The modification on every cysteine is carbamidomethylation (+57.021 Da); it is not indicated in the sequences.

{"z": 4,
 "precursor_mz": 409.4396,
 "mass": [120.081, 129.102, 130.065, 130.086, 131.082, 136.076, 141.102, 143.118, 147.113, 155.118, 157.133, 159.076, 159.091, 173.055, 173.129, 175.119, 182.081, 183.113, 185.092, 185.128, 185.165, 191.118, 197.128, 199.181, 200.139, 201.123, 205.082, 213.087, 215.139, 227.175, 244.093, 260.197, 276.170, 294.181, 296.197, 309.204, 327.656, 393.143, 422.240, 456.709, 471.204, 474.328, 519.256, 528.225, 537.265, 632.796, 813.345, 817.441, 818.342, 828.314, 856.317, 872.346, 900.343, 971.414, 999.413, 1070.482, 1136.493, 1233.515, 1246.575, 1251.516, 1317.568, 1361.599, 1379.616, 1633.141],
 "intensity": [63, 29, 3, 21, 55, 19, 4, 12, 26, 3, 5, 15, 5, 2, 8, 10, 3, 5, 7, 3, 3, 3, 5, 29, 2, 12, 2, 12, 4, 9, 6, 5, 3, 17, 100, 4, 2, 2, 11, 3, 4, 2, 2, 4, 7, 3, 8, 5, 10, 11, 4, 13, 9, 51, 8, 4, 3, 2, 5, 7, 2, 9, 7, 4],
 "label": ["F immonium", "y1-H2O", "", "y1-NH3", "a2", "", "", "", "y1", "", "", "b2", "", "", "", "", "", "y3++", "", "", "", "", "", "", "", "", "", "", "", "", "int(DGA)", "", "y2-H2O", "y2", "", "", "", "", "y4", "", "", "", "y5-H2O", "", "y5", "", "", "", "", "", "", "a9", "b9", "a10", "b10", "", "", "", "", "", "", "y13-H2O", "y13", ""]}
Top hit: SAPDFTATAVVDGAFK plus a calcium ion in place of two protons (+37.947 Da), site not determined
Probability correct: 0.90
Species: Mus musculus; Precursor neutral mass: 1633.729 Da

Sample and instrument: The sample was sourced from Mus musculus. Conditions of this sample: strain: NOD; material: pancreatic islets. Peptides were produced with trypsin as the protease. Instrument for these spectra: timsTOF. Multiply charged fragments may be listed at their singly charged m/z, since the data were charge-deconvoluted.